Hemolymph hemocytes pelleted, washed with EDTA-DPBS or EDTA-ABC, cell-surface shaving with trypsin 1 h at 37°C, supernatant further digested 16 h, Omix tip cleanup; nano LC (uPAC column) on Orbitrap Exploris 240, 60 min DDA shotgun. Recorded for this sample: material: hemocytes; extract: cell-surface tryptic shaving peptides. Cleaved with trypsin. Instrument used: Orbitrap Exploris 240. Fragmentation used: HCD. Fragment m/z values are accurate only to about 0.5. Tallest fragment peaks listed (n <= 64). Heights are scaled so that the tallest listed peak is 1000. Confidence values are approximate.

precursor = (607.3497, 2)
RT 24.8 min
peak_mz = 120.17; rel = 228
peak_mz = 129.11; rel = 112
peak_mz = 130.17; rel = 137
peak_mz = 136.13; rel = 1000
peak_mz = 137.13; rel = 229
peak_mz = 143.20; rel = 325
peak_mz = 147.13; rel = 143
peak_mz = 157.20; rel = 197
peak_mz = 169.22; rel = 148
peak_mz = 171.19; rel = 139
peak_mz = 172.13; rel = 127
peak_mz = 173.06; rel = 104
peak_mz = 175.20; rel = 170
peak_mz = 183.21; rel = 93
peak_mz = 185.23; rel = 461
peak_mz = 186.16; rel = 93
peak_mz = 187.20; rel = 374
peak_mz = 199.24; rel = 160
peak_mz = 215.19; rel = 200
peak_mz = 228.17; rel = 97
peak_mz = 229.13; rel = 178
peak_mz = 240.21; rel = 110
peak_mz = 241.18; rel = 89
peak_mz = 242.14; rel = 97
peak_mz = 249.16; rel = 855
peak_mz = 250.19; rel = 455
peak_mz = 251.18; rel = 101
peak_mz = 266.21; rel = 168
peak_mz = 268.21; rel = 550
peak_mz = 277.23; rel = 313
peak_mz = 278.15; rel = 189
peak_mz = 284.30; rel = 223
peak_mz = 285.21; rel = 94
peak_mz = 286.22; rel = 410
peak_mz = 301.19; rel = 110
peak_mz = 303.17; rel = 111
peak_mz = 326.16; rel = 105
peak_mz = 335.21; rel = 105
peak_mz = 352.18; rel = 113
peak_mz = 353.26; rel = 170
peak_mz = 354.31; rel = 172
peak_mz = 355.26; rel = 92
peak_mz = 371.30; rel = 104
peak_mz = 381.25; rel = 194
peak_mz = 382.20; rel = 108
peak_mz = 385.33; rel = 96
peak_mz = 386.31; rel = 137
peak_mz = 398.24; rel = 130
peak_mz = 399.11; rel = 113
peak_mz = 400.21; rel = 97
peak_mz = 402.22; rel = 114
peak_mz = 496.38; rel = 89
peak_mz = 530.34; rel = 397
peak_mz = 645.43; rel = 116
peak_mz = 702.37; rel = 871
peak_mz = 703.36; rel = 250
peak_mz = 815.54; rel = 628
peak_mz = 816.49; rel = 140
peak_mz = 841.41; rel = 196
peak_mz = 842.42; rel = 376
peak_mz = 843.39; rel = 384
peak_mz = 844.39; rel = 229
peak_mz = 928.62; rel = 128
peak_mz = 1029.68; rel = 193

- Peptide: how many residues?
  It has 12 residues.

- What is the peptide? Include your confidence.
  LATLIGDQVGAR
Conf.: 0.99

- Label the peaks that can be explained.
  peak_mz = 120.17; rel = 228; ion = ?
peak_mz = 129.11; rel = 112; ion = ?
peak_mz = 130.17; rel = 137; ion = ?
peak_mz = 136.13; rel = 1000; ion = ?
peak_mz = 137.13; rel = 229; ion = ?
peak_mz = 143.20; rel = 325; ion = ?
peak_mz = 147.13; rel = 143; ion = ?
peak_mz = 157.20; rel = 197; ion = a2 or y1-H2O
peak_mz = 169.22; rel = 148; ion = ?
peak_mz = 171.19; rel = 139; ion = ?
peak_mz = 172.13; rel = 127; ion = ?
peak_mz = 173.06; rel = 104; ion = ?
peak_mz = 175.20; rel = 170; ion = y1
peak_mz = 183.21; rel = 93; ion = ?
peak_mz = 185.23; rel = 461; ion = b2
peak_mz = 186.16; rel = 93; ion = ?
peak_mz = 187.20; rel = 374; ion = ?
peak_mz = 199.24; rel = 160; ion = ?
peak_mz = 215.19; rel = 200; ion = ?
peak_mz = 228.17; rel = 97; ion = y2-H2O
peak_mz = 229.13; rel = 178; ion = ?
peak_mz = 240.21; rel = 110; ion = ?
peak_mz = 241.18; rel = 89; ion = ?
peak_mz = 242.14; rel = 97; ion = ?
peak_mz = 249.16; rel = 855; ion = ?
peak_mz = 250.19; rel = 455; ion = ?
peak_mz = 251.18; rel = 101; ion = ?
peak_mz = 266.21; rel = 168; ion = ?
peak_mz = 268.21; rel = 550; ion = b3-H2O
peak_mz = 277.23; rel = 313; ion = ?
peak_mz = 278.15; rel = 189; ion = ?
peak_mz = 284.30; rel = 223; ion = ?
peak_mz = 285.21; rel = 94; ion = ?
peak_mz = 286.22; rel = 410; ion = b3
peak_mz = 301.19; rel = 110; ion = ?
peak_mz = 303.17; rel = 111; ion = y3
peak_mz = 326.16; rel = 105; ion = ?
peak_mz = 335.21; rel = 105; ion = ?
peak_mz = 352.18; rel = 113; ion = ?
peak_mz = 353.26; rel = 170; ion = ?
peak_mz = 354.31; rel = 172; ion = ?
peak_mz = 355.26; rel = 92; ion = ?
peak_mz = 371.30; rel = 104; ion = a4
peak_mz = 381.25; rel = 194; ion = b4-H2O
peak_mz = 382.20; rel = 108; ion = ?
peak_mz = 385.33; rel = 96; ion = ?
peak_mz = 386.31; rel = 137; ion = ?
peak_mz = 398.24; rel = 130; ion = ?
peak_mz = 399.11; rel = 113; ion = ?
peak_mz = 400.21; rel = 97; ion = ?
peak_mz = 402.22; rel = 114; ion = y4
peak_mz = 496.38; rel = 89; ion = ?
peak_mz = 530.34; rel = 397; ion = y5
peak_mz = 645.43; rel = 116; ion = y6
peak_mz = 702.37; rel = 871; ion = y7
peak_mz = 703.36; rel = 250; ion = y7 isotope
peak_mz = 815.54; rel = 628; ion = y8
peak_mz = 816.49; rel = 140; ion = y8 isotope
peak_mz = 841.41; rel = 196; ion = ?
peak_mz = 842.42; rel = 376; ion = ?
peak_mz = 843.39; rel = 384; ion = ?
peak_mz = 844.39; rel = 229; ion = ?
peak_mz = 928.62; rel = 128; ion = y9
peak_mz = 1029.68; rel = 193; ion = y10